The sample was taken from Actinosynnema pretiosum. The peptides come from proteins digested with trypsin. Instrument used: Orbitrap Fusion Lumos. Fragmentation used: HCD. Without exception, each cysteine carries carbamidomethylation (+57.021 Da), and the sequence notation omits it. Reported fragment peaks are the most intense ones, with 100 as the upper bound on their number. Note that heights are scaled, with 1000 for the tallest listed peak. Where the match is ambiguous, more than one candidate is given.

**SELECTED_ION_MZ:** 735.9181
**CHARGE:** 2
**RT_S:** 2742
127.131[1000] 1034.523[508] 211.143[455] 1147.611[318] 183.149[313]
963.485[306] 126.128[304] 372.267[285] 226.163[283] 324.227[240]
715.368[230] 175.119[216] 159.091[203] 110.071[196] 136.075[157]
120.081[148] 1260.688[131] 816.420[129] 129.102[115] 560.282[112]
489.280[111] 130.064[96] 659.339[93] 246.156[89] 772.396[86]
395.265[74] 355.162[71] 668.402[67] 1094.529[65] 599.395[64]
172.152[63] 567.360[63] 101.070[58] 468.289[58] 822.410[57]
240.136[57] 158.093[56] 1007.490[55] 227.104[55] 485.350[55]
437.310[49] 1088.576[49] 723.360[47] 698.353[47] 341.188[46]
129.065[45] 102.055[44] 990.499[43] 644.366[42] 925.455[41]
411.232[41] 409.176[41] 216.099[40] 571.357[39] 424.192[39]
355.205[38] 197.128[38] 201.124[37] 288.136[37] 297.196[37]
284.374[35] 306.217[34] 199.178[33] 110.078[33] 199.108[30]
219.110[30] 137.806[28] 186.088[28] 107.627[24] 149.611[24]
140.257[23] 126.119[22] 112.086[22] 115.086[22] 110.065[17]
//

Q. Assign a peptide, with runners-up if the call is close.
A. LPLLAFTPEQSVR (confidence 99%)

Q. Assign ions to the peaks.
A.
y1 175.119
y4 489.280
y6 715.368
y7 816.420
y8 963.485
y9 1034.523
y10 1147.611
y11 1260.688
b2 211.143
b3 324.227
b4 437.310
y1-NH3 158.093
y6-NH3 698.353
b3-H2O 306.217
a2 183.149
int. PEQ 355.162
int. PLLA 395.265
immonium Q 101.070
immonium E 102.055
immonium R-NH3 112.086
immonium F 120.081

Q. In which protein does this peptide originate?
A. Pyruvate kinase (pyk, A0AA45L495), residues 391 to 403.

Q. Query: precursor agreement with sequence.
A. Calc. m/z 735.9194, error -1.7 ppm.